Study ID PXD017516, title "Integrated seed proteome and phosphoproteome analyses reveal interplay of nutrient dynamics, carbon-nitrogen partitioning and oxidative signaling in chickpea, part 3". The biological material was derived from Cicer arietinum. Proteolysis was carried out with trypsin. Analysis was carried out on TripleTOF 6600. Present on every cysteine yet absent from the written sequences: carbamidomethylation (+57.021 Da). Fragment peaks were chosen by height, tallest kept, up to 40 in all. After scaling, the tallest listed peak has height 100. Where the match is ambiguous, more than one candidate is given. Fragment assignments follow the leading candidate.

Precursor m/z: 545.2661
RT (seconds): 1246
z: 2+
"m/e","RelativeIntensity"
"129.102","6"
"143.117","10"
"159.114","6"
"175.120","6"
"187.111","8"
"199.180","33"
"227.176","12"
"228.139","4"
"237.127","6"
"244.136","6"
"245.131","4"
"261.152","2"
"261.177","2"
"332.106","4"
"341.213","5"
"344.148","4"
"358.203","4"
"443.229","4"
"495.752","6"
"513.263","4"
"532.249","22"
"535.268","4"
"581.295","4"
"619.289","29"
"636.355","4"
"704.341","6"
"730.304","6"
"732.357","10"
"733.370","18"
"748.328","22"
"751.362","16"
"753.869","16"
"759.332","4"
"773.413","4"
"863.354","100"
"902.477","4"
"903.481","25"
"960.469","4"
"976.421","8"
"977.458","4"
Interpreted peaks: y1 = 175.120, a2 = 199.180, b2 = 227.176, DES internal = 332.106, y4 = 532.249, y5 = 619.289, y6 = 748.328, y7 = 863.354, y8 = 976.421
Best match: IIDESPMER
Match probability: 0.99
Molecular formula: C45H76N12O17S; Calculated mass: 1088.5172 Da; Bond coverage: 6 of 8; From protein: NADPH-dependent aldehyde reductase-like protein, chloroplastic (LOC101511389, A0A3Q7YD56); Taxon: Cicer arietinum; Precursor neutral mass: 1088.518 Da